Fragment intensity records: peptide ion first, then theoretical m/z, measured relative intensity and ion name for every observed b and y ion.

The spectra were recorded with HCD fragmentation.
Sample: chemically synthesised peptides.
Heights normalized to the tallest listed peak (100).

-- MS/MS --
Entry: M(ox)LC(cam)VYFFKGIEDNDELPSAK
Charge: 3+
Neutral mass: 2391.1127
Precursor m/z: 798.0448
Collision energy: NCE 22
       m/z          I        ion
   261.127         44         b2
   402.235         22         y4
   421.157         22         b3
   520.226         22         b4
   708.354         22    y13(2+)
   760.352         22    b12(2+)
   781.888         11    y14(2+)
   855.423         33    y15(2+)
   936.954         78    y16(2+)
   986.489         44    y17(2+)
  1066.504        100    y18(2+)
  1117.501         11        y10

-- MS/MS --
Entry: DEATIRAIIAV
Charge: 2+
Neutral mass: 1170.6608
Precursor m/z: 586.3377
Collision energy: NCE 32
       m/z          I        ion
   118.086         40         y1
   189.123         63         y2
   245.077         52         b2
   302.207          9         y3
   316.114          9         b3
   379.196         21     b7(2+)
   435.738          7     b8(2+)
   642.430          9         y6
   686.347          8         b6
   755.514         14         y7
   757.384         47         b7
   856.561         33         y8
   870.468        100         b8
   927.599         46         y9
   983.552         83         b9
  1054.589         40        b10

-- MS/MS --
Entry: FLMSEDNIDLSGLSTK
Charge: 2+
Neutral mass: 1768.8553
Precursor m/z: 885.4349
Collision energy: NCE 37
       m/z          I        ion
   147.113         15         y1
   248.160         20         y2
   261.160        100         b2
   335.193         56         y3
   392.200          6         b3
   448.277         13         y4
   505.298         49         y5
   592.330         66         y6
   705.414         40         y7
   820.441         61         y8
   933.525         18         y9
  1047.568         13        y10
  1162.595         20        y11
  1291.638          8        y12
  1378.670         16        y13
  1509.710          8        y14

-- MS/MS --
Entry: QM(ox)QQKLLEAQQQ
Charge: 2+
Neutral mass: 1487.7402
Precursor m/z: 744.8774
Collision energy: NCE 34
       m/z          I        ion
   147.076        100         y1
   275.135         35         y2
   276.101         20         b2
   404.160         18         b3
   474.231          5         y4
   532.218         15         b4
   543.301          5     y9(2+)
   543.784          7     b9(2+)
   773.397          6         b6
   886.482          6         b7
  1086.561          5         b9

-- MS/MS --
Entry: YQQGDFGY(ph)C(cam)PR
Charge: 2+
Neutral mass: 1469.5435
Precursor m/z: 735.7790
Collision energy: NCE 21
       m/z          I        ion
   175.119          2         y1
   272.172         12         y2
   292.129        100         b2
   420.188         33         b3
   432.202         23         y3
   477.209          8         b4
   590.218         85     y9(2+)
   592.236         25         b5
   654.247         20    y10(2+)
   675.232         10         y4
   732.253         59         y5
   739.305         23         b6
   879.322         44         y6
   994.349         17         y7
  1039.356         10         b8
  1051.370         84         y8
  1179.429         40         y9
  1199.386          7         b9

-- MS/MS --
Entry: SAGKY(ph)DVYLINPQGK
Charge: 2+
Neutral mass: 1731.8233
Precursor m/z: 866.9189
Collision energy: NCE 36
       m/z          I        ion
   147.113          4         y1
   159.076          2         b2
   204.134         23         y2
   332.193          7         y3
   429.246        100         y4
   543.289         35         y5
   587.223         12         b5
   656.373          9         y6
   702.249         18         b6
   769.457         12         y7
   801.318         20         b7
   932.520         14         y8
   964.381         19         b8
  1031.588          4         y9
  1077.465         31         b9
  1146.615          4        y10
  1190.549          9        b10

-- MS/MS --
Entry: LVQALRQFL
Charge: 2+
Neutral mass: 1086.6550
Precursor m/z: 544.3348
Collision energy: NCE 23
       m/z          I        ion
   132.102          7         y1
   213.160         39         b2
   279.170         11         y2
   341.218         23         b3
   405.253         12     b7(2+)
   407.229          3         y3
   412.255         11         b4
   438.259         49     y7(2+)
   478.787         14     b8(2+)
   487.793         10     y8(2+)
   525.340          4         b5
   563.330         18         y4
   676.414         22         y5
   681.441          9         b6
   747.451         50         y6
   809.499         21         b7
   875.510        100         y7
   956.568          8         b8
   974.578          6         y8

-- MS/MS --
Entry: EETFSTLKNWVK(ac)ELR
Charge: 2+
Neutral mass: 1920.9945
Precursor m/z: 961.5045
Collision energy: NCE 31
       m/z          I        ion
   175.119         28         y1
   259.092         11         b2
   360.140         14         b3
   417.246         10         y3
   587.351         16         y4
   686.420         11         y5
   708.404         10    y11(2+)
   832.462         40    y13(2+)
   872.499         45         y6
   986.542        100         y7
  1114.637         98         y8
  1227.721         61         y9
  1328.769         28        y10
  1415.801         38        y11

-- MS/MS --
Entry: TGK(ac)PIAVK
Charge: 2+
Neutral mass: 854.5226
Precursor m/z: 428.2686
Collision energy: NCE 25
       m/z          I        ion
   147.113         12         y1
   159.076          8         b2
   246.181          4         y2
   317.218         10         y3
   329.182         40         b3
   349.234         20     y6(2+)
   377.745          9     y7(2+)
   430.302          2         y4
   527.355        100         y5
   539.319          2         b5
   610.356          4         b6
   697.461         16         y6
   709.424          4         b7
   754.482         17         y7

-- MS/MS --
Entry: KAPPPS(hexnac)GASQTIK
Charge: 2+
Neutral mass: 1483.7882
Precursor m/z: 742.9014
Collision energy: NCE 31
       m/z          I        ion
   147.113          2         y1
   200.139          1         b2
   260.197          2         y2
   297.192          2         b3
   594.809         13    y10(2+)
   643.335        100    y11(2+)
   678.854          2    y12(2+)
  1091.558          5         y9
  1188.611          8        y10
  1285.663          5        y11